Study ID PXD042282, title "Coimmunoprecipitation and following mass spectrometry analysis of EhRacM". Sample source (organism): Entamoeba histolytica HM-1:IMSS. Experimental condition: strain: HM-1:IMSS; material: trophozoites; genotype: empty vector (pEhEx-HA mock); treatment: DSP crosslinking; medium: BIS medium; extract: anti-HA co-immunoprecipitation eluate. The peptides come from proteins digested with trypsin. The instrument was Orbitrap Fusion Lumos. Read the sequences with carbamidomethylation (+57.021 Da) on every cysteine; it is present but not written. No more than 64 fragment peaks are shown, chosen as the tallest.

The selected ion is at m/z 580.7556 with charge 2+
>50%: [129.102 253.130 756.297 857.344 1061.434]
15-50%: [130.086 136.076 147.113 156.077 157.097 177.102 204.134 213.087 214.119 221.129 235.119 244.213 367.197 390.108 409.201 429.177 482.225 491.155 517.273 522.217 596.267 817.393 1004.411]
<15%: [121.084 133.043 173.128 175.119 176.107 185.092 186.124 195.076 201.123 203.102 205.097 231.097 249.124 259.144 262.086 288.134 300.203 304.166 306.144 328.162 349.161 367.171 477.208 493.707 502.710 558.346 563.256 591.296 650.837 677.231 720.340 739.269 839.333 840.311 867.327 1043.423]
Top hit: VGFTCNDYGK (secure)
Elemental formula: C50H73N13O17S | Calculated monoisotopic mass: 1159.4968 Da | Mass error: -0.1 ppm | Intensity explained: 62% | Bond coverage: 9 of 9 | Species: Entamoeba histolytica | Neutral mass: 1159.497 Da | Stretches of unproven order: none
Peak assignments: 129.102 a2, 130.086 y1-NH3, 133.043 immonium C(cam), 136.076 immonium Y, 147.113 y1, 157.097 b2, 177.102 internal-GF-CO, 186.124 y2-H2O, 204.134 y2, 205.097 internal-GF, 221.129 internal-FT-CO, 249.124 internal-FT, 262.086 internal-TC, 288.134 internal-GFT-H2O, 304.166 b3, 306.144 internal-GFT, 367.197 y3, 390.108 internal-CND, 429.177 y7^2, 482.225 y4, 491.155 internal-TCND, 493.707 y8-H2O^2, 502.710 y8^2, 522.217 y9-H2O^2, 596.267 y5, 739.269 y6-NH3, 756.297 y6, 839.333 y7-H2O, 840.311 y7-NH3, 857.344 y7, 1004.411 y8, 1043.423 y9-H2O, 1061.434 y9